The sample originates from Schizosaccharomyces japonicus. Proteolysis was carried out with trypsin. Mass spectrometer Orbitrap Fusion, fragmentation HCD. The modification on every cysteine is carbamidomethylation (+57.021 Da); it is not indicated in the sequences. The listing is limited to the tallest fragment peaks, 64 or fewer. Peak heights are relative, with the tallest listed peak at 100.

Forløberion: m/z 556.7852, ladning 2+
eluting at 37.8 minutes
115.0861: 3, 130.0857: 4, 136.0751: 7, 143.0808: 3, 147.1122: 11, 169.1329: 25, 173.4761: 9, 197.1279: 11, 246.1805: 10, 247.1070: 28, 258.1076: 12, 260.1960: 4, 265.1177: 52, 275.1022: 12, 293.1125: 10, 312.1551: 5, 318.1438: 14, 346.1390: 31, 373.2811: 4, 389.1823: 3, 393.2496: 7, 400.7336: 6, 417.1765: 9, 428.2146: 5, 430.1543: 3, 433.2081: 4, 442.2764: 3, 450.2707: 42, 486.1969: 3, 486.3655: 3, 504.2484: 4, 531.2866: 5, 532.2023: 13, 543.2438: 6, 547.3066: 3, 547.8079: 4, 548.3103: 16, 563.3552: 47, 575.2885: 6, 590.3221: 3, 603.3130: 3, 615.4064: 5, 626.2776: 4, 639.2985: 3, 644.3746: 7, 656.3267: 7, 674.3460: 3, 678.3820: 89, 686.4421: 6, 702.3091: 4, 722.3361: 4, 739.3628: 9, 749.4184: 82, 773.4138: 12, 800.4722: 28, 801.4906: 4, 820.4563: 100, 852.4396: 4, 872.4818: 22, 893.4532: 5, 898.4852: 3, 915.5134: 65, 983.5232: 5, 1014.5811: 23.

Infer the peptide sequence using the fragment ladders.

For precursor m/z 556.7852 and charge 2+: neutral mass 1111.556 Da.

y ions in order from the C-terminus, measured from water plus a proton (19.018):
y1 147.1122: +128.0944 = K
y2 246.1805: +99.0683 = V
y3 393.2496: +147.0691 = F
y4 450.2707: +57.0211 = G
y5 563.3552: +113.0845 = L/I
y6 678.3820: +115.0268 = D
y7 749.4184: +71.0364 = A
y8 820.4563: +71.0379 = A
y9 983.5232: +163.0669 = Y
Gap between the last y ion and the whole peptide (MH+): 129.04 = E

Answer: the peptide is EYAADIGFVK, with calculated mass 1111.555 Da. Telling L from I takes more than these masses.

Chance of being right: 0.99
Fragment annotation: y8 820.4563, y6 678.3820, y7 749.4184, a2 265.1177, y5 563.3552, y4 450.2707, b3-18 346.1390, b5-18 532.2023, b2-18 275.1022, int(AAD) 258.1076, y1 147.1122, b2 293.1125, y2 246.1805, b4-18 417.1765, imm. Y 136.0751, y3 393.2496, y9 983.5232, int(DIGF) 433.2081, b7-18 702.3091, y1-17 130.0857, int(AA-28) 115.0861, int(AA) 143.0808